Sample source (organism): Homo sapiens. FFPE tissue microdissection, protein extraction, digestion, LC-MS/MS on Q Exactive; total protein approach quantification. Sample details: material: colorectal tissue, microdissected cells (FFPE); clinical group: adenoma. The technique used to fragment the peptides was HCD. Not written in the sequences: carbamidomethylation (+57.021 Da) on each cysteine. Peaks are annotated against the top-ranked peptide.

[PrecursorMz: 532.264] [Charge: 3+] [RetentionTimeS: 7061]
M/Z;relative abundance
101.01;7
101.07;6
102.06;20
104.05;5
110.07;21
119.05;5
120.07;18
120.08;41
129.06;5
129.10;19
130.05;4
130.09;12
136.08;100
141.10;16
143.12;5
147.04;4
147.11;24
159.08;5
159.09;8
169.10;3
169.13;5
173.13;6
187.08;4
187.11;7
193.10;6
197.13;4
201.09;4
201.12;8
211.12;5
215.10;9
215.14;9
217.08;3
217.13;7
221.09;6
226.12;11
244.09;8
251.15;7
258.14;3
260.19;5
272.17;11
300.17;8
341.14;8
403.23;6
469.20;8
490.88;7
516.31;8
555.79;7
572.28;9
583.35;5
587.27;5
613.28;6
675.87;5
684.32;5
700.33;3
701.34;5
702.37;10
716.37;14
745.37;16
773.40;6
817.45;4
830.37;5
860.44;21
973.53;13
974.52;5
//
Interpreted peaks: 136.08 imm(Y); 860.44 y8; 110.07 imm(H); 102.06 imm(E); 716.37 y13^2; 973.53 y9; 702.37 y6; 516.31 y4; 555.79 y10^2; 403.23 y3; 193.10 a2; 773.40 y7; 221.09 b2
Sequence: YGYTHLSAGELLRD
Conf.: almost certain
Modifications: none | Chemical formula: C71H107N19O23 | Backbone bonds with an ion: 9 of 13 | Taxon: Homo sapiens | Measured neutral mass: 1593.770 Da | Order taken from the database: Y3-T4, G9-E10, L12-D14